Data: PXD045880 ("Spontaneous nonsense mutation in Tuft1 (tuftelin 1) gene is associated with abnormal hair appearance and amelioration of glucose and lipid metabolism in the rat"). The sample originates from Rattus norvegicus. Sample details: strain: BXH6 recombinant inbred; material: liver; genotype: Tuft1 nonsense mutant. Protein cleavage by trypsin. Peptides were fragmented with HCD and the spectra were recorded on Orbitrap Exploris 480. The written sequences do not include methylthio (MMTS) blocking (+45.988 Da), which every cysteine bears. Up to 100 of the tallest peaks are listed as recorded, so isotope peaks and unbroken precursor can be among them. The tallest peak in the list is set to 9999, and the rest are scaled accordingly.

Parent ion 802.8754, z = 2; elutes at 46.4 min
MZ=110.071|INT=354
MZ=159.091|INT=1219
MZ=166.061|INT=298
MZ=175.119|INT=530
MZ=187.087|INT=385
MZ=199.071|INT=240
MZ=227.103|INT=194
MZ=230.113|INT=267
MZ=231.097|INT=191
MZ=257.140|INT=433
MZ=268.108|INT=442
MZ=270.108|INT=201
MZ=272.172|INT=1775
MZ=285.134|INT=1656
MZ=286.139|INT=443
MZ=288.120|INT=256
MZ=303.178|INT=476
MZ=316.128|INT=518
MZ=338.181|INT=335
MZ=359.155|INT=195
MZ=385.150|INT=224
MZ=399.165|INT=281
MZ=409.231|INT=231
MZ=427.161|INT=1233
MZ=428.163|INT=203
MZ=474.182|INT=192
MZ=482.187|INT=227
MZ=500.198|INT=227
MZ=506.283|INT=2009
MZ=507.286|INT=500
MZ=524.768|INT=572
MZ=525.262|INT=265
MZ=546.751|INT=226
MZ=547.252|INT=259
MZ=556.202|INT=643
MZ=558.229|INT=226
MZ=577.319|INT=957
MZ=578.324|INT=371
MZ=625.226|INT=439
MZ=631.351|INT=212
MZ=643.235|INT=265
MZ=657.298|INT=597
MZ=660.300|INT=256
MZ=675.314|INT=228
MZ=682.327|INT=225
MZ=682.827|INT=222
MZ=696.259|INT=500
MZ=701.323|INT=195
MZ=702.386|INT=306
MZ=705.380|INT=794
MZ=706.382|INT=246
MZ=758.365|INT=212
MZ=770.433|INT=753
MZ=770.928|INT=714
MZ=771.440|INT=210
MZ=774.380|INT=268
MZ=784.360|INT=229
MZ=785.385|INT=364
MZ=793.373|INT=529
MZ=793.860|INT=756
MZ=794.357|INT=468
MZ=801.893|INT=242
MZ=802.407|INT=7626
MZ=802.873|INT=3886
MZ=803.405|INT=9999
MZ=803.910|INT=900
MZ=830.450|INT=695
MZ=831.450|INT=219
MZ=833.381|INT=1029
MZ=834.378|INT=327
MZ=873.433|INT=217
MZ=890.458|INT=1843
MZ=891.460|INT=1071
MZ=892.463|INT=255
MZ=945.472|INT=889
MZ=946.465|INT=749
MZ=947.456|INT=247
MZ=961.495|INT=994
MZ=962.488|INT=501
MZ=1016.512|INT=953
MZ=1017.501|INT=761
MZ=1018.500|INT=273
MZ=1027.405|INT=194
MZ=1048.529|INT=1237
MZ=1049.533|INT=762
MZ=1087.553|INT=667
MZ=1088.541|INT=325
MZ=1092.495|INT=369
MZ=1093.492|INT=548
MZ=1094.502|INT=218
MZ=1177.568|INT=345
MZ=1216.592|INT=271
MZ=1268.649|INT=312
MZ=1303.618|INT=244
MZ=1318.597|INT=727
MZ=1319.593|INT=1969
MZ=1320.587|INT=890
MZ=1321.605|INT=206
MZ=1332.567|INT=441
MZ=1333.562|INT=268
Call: ETASEAADGAAQASGLR (90%)
Mass error: -4.7 ppm; Protein's organism: Rattus norvegicus; Order taken from the database: E1-T2, G9-A10, Q12-L16
Fragment matches:
  175.119 y1
  631.351 y6
  702.386 y7
  830.450 y9
  945.472 y10
  1016.512 y11
  1087.553 y12
  1216.592 y13
  1303.618 y14
  231.097 b2
  500.198 b5-H2O
  802.873 precursor^2+
  831.450 y9 M+1